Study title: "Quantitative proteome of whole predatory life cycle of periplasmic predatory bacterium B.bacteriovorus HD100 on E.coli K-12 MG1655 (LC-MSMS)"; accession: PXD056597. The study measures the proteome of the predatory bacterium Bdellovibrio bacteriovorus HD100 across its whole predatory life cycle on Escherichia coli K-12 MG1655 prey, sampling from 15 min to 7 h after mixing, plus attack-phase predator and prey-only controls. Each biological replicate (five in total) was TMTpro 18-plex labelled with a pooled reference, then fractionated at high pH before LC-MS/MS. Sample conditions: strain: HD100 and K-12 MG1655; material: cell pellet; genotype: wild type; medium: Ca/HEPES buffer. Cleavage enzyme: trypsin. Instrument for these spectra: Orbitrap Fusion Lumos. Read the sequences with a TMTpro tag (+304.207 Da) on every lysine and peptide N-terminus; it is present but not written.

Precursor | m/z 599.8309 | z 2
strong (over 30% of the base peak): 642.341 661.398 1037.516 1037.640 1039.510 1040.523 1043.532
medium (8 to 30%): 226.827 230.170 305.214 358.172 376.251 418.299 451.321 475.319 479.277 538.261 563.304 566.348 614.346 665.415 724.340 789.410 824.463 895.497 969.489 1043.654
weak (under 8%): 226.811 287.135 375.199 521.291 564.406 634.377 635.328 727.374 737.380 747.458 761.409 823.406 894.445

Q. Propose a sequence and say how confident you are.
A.
- AVWYAER | high, 99%

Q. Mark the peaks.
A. 287.135 (y2-NH3), 305.214 (tag ion), 358.172 (y3-NH3), 375.199 (y3), 376.251 (b1), 475.319 (b2), 538.261 (y4), 661.398 (b3), 724.340 (y5), 823.406 (y6), 824.463 (b4), 895.497 (b5)

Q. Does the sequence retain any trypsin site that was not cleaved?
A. No missed sites.

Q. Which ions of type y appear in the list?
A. y3, y4, y5 and y6.

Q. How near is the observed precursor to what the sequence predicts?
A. The calculated m/z comes out at 599.8306, for an error of +0.5 ppm.